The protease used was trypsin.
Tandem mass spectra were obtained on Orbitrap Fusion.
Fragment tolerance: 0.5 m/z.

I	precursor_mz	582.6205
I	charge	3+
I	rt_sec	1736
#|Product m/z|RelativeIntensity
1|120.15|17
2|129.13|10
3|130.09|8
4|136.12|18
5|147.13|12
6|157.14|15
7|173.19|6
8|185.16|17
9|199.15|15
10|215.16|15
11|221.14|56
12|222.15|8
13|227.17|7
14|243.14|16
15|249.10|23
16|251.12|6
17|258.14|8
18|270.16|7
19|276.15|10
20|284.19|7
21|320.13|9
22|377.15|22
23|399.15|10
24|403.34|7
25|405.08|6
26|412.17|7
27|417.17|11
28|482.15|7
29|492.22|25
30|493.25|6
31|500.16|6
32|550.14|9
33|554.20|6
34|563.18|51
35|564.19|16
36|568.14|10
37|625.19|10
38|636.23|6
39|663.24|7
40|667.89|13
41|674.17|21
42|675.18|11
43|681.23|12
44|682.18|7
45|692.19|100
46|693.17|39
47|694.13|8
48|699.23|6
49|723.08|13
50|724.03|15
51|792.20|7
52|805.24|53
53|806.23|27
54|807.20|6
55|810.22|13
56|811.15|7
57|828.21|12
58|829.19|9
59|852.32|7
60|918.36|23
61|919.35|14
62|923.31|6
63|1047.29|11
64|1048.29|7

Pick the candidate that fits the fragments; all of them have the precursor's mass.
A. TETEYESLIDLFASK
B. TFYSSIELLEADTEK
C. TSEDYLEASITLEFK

The answer is B.

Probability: 0.99
Assigned peaks:
m/z 120.15: imm. F
m/z 136.12: imm. Y
m/z 147.13: y1
m/z 221.14: a2
m/z 249.10: b2
m/z 258.14: y2-H2O
m/z 276.15: y2
m/z 377.15: y3
m/z 403.34: y7++
m/z 412.17: b3
m/z 492.22: y4
m/z 493.25: y4 iso1
m/z 563.18: y5
m/z 564.19: y5 iso1
m/z 568.14: b5-H2O
m/z 667.89: y12++
m/z 674.17: y6-H2O
m/z 675.18: y6-H2O iso1
m/z 681.23: b6-H2O
m/z 682.18: b6-H2O iso1
m/z 692.19: y6
m/z 693.17: y6 iso1
m/z 699.23: b6
m/z 805.24: y7
m/z 806.23: y7 iso1
m/z 810.22: b7-H2O
m/z 811.15: b7-H2O iso1
m/z 828.21: b7
m/z 918.36: y8
m/z 919.35: y8 iso1
m/z 923.31: b8-H2O
m/z 1047.29: y9
m/z 1048.29: y9 iso1